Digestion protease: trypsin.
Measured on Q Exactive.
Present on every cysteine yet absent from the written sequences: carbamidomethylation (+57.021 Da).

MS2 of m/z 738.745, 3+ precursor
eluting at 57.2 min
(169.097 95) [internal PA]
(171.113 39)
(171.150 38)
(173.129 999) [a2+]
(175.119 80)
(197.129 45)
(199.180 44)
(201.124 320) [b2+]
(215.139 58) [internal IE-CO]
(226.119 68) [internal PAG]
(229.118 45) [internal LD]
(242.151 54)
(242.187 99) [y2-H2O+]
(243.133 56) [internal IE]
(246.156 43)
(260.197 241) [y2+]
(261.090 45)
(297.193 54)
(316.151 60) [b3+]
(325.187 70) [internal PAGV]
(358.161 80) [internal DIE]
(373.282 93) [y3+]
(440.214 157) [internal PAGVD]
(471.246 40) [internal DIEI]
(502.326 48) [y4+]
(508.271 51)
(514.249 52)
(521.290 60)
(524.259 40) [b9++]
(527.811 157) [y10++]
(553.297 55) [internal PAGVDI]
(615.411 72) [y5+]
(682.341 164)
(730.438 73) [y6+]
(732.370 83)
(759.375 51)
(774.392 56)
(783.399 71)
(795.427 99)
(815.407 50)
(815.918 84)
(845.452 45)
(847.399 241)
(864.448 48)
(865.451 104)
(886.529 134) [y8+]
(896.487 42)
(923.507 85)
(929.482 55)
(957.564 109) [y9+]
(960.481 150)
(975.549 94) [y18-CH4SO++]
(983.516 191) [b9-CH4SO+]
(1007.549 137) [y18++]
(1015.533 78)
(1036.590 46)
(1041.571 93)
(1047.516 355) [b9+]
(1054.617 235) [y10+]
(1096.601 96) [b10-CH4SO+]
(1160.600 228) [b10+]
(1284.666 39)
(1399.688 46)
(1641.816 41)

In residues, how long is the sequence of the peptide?
It contains 20 residues.

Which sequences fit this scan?
  TVDSLM(+15.99)RLDLPAGVDIEIKL	90%

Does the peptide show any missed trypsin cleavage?
2 skipped, after R7 and K19.

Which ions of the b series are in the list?
b2, b3, b9 and b10.

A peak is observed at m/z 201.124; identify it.
m/z 201.124: b2+, the first 2 residues (TV), charge 1+.

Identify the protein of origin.
Small ribosomal subunit protein uS10 (rpsJ, Q0RRS2), residues 83 to 102.